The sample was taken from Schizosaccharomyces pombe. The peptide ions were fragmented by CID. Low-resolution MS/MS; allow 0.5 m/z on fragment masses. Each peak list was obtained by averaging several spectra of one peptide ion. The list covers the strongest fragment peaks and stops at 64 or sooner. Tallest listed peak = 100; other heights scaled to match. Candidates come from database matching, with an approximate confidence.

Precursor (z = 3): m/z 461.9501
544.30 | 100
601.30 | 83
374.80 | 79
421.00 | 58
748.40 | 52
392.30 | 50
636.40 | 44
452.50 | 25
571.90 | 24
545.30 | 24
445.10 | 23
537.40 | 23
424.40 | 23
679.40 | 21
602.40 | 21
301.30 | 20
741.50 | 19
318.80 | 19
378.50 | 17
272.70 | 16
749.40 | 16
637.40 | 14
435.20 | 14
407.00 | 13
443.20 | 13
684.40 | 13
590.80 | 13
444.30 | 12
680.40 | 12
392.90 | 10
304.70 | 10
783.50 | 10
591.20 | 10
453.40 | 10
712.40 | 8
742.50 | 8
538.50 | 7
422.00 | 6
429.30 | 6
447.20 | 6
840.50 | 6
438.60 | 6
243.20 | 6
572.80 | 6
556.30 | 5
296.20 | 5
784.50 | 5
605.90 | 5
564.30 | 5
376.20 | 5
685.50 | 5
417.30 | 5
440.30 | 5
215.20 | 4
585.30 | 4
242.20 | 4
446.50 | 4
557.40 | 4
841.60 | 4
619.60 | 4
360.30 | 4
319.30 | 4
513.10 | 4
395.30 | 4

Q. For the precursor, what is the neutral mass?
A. Result 1382.828 Da; calc: (m/z − 1.00728) × 3.

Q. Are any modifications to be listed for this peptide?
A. No modification to report.

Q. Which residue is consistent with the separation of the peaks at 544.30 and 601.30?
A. A gap of 57.00 fits glycine (G), residue mass 57.02.

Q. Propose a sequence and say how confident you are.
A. LKPVVVFGPSGVGK (very high, 99%)

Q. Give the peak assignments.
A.
544.30 → y(6)
601.30 → y(7)
374.80 → y(8)^2
421.00 → b(8)^2
748.40 → y(8)
392.30 → b(7)^2
636.40 → b(6)
571.90 → y(12)^2
545.30 → y(6) M+1
537.40 → b(5)
424.40 → y(9)^2 or y(13)^3
602.40 → y(7) M+1
301.30 → y(7)^2
318.80 → b(6)^2
272.70 → y(6)^2
749.40 → y(8) M+1
637.40 → b(6) M+1
590.80 → b(12)^2
783.50 → b(7)
538.50 → b(5) M+1
429.30 → y(5)-H2O
447.20 → y(5)
840.50 → b(8)
784.50 → b(7) M+1
242.20 → b(2)
841.60 → b(8) M+1
360.30 → y(4)

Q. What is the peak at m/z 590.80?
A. The annotation at m/z 590.80 is b(12)^2, which stands for the first 12 residues (LKPVVVFGPSGV), charge 2+.

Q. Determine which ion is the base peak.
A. Peak m/z 544.30 -> y(6): the last 6 residues (PSGVGK), charge 1+.

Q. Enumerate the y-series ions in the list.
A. y4, y5, y6, y7, y8 and y12.

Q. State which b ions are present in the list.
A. b2, b5, b6, b7, b8 and b12.